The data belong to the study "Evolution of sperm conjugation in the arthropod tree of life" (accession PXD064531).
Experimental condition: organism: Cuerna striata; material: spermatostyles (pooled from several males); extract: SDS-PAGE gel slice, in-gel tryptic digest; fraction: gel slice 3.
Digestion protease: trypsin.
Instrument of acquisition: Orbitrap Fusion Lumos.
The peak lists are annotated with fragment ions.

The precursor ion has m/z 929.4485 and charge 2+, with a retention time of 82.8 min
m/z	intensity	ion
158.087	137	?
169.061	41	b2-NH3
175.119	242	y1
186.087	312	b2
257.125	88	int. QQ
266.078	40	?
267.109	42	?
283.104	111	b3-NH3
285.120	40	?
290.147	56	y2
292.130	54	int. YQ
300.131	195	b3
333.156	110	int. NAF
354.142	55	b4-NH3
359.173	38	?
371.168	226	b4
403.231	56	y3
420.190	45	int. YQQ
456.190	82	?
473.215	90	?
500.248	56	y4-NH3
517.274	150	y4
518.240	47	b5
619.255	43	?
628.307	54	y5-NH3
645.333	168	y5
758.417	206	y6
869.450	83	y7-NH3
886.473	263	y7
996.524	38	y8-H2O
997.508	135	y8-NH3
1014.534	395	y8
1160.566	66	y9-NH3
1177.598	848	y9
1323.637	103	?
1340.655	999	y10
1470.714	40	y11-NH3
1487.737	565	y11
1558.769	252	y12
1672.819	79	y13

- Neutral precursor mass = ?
  (m/z − 1.00728) × 2 = 1856.882 Da.

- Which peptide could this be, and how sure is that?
  NANAFYYQQLQNLDR
Probability correct: 99%

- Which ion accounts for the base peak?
  The ion at m/z 1340.655 is y10, corresponding to the last 10 residues (YYQQLQNLDR), charge 1+.